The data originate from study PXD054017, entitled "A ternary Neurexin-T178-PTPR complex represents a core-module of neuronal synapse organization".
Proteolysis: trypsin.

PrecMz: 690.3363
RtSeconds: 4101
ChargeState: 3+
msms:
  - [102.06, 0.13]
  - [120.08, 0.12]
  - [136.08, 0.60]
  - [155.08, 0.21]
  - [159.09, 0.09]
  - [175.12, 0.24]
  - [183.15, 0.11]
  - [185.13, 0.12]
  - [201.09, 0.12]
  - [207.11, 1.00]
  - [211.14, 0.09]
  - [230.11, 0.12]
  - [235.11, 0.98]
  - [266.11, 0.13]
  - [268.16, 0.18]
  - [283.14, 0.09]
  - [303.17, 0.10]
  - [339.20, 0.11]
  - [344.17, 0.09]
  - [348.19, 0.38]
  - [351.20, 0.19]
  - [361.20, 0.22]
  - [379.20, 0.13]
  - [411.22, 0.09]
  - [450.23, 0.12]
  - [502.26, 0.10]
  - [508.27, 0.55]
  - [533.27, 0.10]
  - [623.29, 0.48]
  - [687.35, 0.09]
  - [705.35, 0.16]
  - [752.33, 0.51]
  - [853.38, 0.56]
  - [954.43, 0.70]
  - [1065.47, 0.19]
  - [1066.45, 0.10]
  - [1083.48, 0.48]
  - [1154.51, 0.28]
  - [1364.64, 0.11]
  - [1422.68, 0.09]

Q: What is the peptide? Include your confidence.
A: AYIATQGPLAETTEDFWR [almost certain]

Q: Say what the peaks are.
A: 102.06 -> imm E, 120.08 -> imm F, 136.08 -> imm Y, 155.08 -> internal GP, 159.09 -> imm W, 175.12 -> y1, 183.15 -> internal PL-CO, 185.13 -> internal IA, 201.09 -> internal AE, 207.11 -> a2, 211.14 -> internal PL, 230.11 -> internal TQ, 235.11 -> b2, 268.16 -> internal GPL, 283.14 -> internal QGP, 339.20 -> internal GPLA, 344.17 -> y2-NH3, 348.19 -> b3, 361.20 -> y2, 411.22 -> internal PLAE, 502.26 -> b5-H2O, 508.27 -> y3, 623.29 -> y4, 687.35 -> b7-H2O, 705.35 -> b7, 752.33 -> y5, 853.38 -> y6, 954.43 -> y7, 1065.47 -> y8-H2O, 1066.45 -> y8-NH3, 1083.48 -> y8, 1154.51 -> y9, 1364.64 -> y11

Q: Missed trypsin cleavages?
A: No.

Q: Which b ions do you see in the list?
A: b2, b3 and b7.

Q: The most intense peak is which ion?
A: The signal at m/z 207.11 corresponds to a2, namely the first 2 residues (AY), charge 1+, minus CO.